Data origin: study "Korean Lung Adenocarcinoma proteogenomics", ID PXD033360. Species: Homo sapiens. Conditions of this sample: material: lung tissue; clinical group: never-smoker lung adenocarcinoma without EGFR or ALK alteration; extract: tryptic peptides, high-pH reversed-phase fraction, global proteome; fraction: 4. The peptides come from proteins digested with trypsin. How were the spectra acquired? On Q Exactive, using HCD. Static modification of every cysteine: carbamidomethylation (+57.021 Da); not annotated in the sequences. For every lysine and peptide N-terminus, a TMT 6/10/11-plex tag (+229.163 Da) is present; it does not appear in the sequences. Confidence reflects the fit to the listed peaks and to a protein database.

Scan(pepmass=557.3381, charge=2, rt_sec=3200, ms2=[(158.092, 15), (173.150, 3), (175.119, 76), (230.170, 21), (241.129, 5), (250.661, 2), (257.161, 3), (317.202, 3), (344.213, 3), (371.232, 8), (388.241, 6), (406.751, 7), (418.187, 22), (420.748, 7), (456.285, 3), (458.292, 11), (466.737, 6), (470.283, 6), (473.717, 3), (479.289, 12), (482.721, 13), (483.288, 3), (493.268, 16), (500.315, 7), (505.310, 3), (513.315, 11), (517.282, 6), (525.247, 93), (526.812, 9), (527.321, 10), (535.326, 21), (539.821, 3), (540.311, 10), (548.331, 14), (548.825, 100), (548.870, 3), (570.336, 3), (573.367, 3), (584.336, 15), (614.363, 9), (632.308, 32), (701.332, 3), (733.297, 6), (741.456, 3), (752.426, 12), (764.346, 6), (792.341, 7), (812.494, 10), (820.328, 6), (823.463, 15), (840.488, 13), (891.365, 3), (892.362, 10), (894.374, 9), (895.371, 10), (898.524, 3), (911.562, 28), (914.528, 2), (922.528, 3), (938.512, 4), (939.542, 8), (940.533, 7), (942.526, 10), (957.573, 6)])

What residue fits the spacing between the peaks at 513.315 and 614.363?
Observed difference: 101.048. Matching residue: threonine (T). Residue mass: 101.048.

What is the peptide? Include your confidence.
NRTPAAVR [probable, 95%]

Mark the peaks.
{"y1-NH3": 158.09, "y1": 175.12, "cleaved tag": 230.17, "y5++": 257.16, "b1": 344.21, "b6++": 420.75, "b7++": 470.28, "b2-NH3": 483.29, "b2": 500.32, "y5": 513.32, "precursor-H2O++": 548.33, "precursor-NH3++": 548.83, "a3": 573.37, "b3-NH3": 584.34, "y6": 614.36, "b5-NH3": 752.43, "a6": 812.49, "b6-NH3": 823.46, "b6": 840.49, "b7-NH3": 922.53}

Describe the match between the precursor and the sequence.
Calculation gives m/z 557.3381, hence an error of -0.1 ppm.